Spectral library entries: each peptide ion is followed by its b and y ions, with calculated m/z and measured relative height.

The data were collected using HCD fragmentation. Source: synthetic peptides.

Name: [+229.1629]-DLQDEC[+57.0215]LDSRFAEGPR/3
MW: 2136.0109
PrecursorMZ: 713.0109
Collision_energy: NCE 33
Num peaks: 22
175.119 60 y1
272.172 20 y2
329.193 330 y3
345.197 100 b1
416.725 10 y7²⁺
460.241 999 y8²⁺
517.754 20 y9²⁺
529.273 30 y5
586.340 50 b3
654.312 70 y11²⁺
676.341 50 y6
701.367 160 b4
718.833 160 y12²⁺
731.346 20 b10²⁺
830.409 50 b5
840.398 20 b12²⁺
896.918 40 y15²⁺
904.920 90 b13²⁺
919.474 10 y8
933.430 30 b14²⁺
981.957 20 b15²⁺
1218.551 60 b8

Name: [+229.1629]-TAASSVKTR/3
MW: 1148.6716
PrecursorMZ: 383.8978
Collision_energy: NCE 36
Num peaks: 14
175.119 999 y1
276.167 278 y2
331.218 155 b1
402.255 484 b2
404.262 433 y3
473.292 319 b3
503.330 196 y4
560.324 196 b4
590.362 144 y5
647.356 124 b5
677.394 113 y6
748.431 237 y7
819.468 453 y8
874.520 82 b7

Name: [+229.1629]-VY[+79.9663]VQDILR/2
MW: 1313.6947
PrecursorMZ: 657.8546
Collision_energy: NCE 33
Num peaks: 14
175.119 599 y1
288.203 140 y2
329.239 150 b1
401.287 999 y3
516.314 50 y4
572.268 80 b2
644.373 40 y5
671.337 100 b3
743.441 30 y6
799.395 90 b4
914.422 619 b5
986.471 90 y7
1027.506 150 b6
1140.590 110 b7

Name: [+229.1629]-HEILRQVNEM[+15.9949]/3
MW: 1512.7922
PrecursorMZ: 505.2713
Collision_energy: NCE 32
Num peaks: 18
166.053 280 y1
184.118 20 b1²⁺
248.639 50 b2²⁺
295.096 20 y2
305.182 40 b3²⁺
361.724 10 b4²⁺
367.229 100 b1
439.774 190 b5²⁺
496.272 210 b2
503.803 250 b6²⁺
553.338 270 b7²⁺
609.356 100 b3
610.359 999 b8²⁺
674.880 569 b9²⁺
722.440 30 b4
792.367 20 y6
878.541 10 b5
905.451 30 y7